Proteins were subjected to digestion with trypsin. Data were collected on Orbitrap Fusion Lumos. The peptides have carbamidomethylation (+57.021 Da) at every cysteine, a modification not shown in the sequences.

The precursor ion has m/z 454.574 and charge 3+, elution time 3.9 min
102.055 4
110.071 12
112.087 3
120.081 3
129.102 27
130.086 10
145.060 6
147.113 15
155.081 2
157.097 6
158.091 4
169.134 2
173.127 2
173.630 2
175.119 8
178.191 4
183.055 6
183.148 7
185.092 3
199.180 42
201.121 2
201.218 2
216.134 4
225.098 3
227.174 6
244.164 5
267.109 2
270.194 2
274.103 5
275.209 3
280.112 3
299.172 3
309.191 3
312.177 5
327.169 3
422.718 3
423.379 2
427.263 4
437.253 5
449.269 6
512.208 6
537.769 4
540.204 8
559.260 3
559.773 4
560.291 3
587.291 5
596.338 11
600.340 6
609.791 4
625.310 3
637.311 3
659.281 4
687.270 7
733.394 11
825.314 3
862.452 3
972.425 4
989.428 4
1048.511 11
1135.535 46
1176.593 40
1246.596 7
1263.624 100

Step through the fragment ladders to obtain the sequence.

The precursor sits at m/z 454.574 with charge 3+, so the neutral mass is 1360.700 Da.

y ladder from the C-terminus, baseline water + proton = 19.018:
y1 147.113: +128.095 = K
y2 275.209: +128.096 = K
y4 449.269: +174.060 = tentatively S + S
y5 596.338: +147.069 = F
y6 733.394: +137.056 = H
y7 862.452: +129.058 = E
y9 1048.511: +186.059 = a gap, perhaps A + D, or E + G
y10 1135.535: +87.024 = S
The gap from the last y ion to the whole peptide (MH+) is 226.17, which corresponds to tentatively L/I + L/I

Reading, N- to C-terminus: (226.17 Da)S(186.059 Da)EHF(174.060 Da)KK (unresolved stretches are given as masses).

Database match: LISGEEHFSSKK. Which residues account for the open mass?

226.17: LI, 226.168 by calculation
186.059: GE, 186.064 by calculation
174.060: SS, 174.064 by calculation
Its calculated mass is 1360.699 Da, and the precursor gives 1360.700.

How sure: very high
Peaks accounted for: 1135.535 is y10+ | 199.180 is a2+ | 129.102 is y1-H2O+ | 147.113 is y1+ | 110.071 is Imm-H | 1048.511 is y9+ | 733.394 is y6+ | 596.338 is y5+ | 130.086 is y1-NH3+ | 449.269 is y4+ | 227.174 is b2+ | 274.103 is int. SGE | 216.134 is y4-H2O++ | 102.055 is Imm-E | 559.260 is y10-H2O++ | 862.452 is y7+ | 275.209 is y2+ | 422.718 is y7-H2O++ | 120.081 is Imm-F